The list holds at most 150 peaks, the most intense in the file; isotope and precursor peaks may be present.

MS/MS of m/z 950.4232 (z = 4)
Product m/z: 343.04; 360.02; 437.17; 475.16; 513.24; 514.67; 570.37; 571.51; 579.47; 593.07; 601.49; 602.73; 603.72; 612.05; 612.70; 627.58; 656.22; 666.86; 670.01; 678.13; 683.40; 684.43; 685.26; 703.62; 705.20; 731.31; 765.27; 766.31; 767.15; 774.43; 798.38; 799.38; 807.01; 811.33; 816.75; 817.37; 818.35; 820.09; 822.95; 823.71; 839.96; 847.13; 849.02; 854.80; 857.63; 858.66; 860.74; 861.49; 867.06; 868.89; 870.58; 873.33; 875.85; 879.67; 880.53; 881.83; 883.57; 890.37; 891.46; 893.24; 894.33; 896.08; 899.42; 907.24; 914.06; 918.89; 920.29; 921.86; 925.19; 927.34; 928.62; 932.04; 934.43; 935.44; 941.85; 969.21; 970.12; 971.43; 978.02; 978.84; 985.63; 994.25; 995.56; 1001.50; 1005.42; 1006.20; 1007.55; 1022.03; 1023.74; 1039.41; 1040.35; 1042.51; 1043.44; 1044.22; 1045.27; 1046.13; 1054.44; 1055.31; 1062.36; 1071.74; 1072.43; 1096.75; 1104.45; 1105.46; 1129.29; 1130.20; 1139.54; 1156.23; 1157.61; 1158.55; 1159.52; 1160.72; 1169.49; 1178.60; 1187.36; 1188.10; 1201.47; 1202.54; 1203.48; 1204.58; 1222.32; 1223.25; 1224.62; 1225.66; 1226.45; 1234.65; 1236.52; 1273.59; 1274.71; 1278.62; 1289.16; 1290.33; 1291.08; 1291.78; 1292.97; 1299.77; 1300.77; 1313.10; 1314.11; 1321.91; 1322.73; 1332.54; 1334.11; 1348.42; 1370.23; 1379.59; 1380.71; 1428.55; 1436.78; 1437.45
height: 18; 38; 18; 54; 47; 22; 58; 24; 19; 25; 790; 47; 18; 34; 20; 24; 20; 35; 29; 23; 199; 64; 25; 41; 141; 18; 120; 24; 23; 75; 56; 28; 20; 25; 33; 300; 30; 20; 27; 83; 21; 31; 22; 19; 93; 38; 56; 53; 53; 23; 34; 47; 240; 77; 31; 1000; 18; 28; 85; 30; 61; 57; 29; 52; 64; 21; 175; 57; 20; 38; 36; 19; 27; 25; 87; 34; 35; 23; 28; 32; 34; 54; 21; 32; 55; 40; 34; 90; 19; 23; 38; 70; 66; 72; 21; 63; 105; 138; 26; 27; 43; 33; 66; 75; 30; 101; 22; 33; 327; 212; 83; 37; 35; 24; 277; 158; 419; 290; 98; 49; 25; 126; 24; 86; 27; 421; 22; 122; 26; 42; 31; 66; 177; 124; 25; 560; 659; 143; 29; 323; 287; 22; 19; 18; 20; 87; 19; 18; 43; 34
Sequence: [+229.1629]-LGLGIDEDDPTADDTSAAVTEEMPPLEGDDDTSR with a sodium ion in place of a proton (+21.982 Da); the site is not settled
ID confidence: 0.90
Taxon: Homo sapiens | Neutral mass: 3797.664 Da
Ions assigned: y7 (765.27) | y8 +E (894.33) | y10 +PL (1104.45) | y11 +P (1201.47) | y11++ (601.49) | y12 +M (1332.54) | y15++ +TE[+21.9819]E (857.63) | y22++ (1187.36) | y25++ +PTA (1321.91) | b3 +[+229.1629]-LGL (513.24) | b4 +G (570.37) | b5 +I (683.40) | b6 +D (798.38) | b8 +ED (1042.51) | b9 +D (1157.61) | b23++ (1299.77) | b4 iso1 (571.51) | b5 iso1 (684.43) | y7 iso1 (766.31) | b6 iso1 (799.38) | b9 iso1 (1158.55) | y11 iso1 (1202.54)

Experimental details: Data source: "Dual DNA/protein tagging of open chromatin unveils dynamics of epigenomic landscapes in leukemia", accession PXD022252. Sample: Homo sapiens. Sample conditions: material: nuclear lysate; extract: streptavidin enrichment of biotin-tagged chromatin proteins. Proteins were proteolysed with trypsin. Acquisition: CID on LTQ Orbitrap. Fragment masses are of low resolution, good to about 0.5 m/z.